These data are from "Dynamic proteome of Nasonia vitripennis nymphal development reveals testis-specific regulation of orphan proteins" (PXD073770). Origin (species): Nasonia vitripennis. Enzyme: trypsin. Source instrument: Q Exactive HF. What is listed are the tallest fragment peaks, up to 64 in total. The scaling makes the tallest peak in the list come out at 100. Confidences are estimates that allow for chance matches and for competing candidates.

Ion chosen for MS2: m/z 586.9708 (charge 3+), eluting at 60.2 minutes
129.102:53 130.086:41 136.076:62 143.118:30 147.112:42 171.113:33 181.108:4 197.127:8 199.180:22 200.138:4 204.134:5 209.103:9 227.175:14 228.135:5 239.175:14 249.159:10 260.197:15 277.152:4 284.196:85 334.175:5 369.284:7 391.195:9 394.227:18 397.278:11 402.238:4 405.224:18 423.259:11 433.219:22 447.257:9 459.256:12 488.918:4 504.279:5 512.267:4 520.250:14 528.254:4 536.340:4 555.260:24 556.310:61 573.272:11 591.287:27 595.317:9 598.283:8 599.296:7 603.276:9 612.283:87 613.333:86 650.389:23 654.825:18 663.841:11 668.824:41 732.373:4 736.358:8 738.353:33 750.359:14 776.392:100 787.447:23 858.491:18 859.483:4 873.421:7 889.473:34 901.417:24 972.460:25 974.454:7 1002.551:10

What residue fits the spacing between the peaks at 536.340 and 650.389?
The gap amounts to 114.049; the matching residue is asparagine (N) at residue mass 114.043.

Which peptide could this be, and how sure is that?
{"[Gln->pyro-Glu]-QLAHSAFYAHNIYLK": "99%"}

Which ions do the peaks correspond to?
b(11)^2 612.283
immonium Y 136.076
y(1)-H2O 129.102
y(1) 147.112
y(1)-NH3 130.086
b(12)^2 668.824
b(7) 738.353
b(6) 591.287
b(9) 972.460
b(10)^2 555.260
b(8) 901.417
y(6) 787.447
y(5) 650.389
b(4) 433.219
y(6)^2 394.227
a(4) 405.224
y(7) 858.491
y(2) 260.197
b(13)^2 750.359
b(5) 520.250
y(3) 423.259
b(6)-H2O 573.272
y(11)^2 663.841
internal IY-CO 249.159
internal NIY 391.195
b(11)-H2O^2 603.276
internal AH 209.103
a(2) 197.127
a(8) 873.421
internal NIYL 504.279
internal NI 228.135
y(4) 536.340
internal AH-CO 181.108
internal HNIY 528.254
internal NI-CO 200.138
y(12)^2 732.373
y(13)^3 512.267
internal IY 277.152